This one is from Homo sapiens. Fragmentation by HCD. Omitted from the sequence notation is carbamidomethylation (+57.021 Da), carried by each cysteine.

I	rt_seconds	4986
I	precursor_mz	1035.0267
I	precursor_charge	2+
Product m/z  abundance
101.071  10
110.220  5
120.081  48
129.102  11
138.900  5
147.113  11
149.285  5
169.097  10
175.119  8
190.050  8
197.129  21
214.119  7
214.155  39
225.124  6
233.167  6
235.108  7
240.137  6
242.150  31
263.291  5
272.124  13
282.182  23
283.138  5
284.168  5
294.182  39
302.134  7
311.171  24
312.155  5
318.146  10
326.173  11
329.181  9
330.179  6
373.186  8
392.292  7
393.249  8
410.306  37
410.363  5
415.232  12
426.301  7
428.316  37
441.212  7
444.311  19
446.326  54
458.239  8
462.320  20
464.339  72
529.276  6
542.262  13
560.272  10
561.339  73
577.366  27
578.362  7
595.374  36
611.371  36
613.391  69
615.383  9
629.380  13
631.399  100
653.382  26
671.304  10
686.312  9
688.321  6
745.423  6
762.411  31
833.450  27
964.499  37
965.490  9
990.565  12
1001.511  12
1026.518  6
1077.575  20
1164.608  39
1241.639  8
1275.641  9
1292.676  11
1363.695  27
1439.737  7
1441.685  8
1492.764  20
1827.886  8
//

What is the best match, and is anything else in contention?
QLSFTEAQSLMASNPAVFK
ID confidence: 0.99
Runners-up: nothing close

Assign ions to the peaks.
a(1) (101.07) | imm. F (120.08) | y(1)-H2O (129.10) | y(1) (147.11) | a(2) (214.16) | b(2)-NH3 (225.12) | b(2) (242.15) | internal NPA (283.14) | y(2) (294.18) | internal TEA (302.13) | b(3)-H2O (311.17) | b(3)-NH3 (312.16) | b(3) (329.18) | y(3) (393.25) | internal PAVF (415.23) | b(4)-H2O (458.24) | b(5)-NH3 (560.27) | y(5) (561.34) | b(6)-H2O (688.32) | y(7) (762.41) | y(8) (833.45) | y(9) (964.50) | prec-NH3 2+ (1026.52) | y(10) (1077.58) | y(11) (1164.61) | y(12)-NH3 (1275.64) | y(12) (1292.68) | y(13) (1363.70) | y(14) (1492.76) | y(17) (1827.89)

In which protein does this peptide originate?
Urocanate hydratase (UROC1, Q96N76), residues 358 to 376.

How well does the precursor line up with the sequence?
Theory gives m/z 1035.0222; the error is then +4.3 ppm.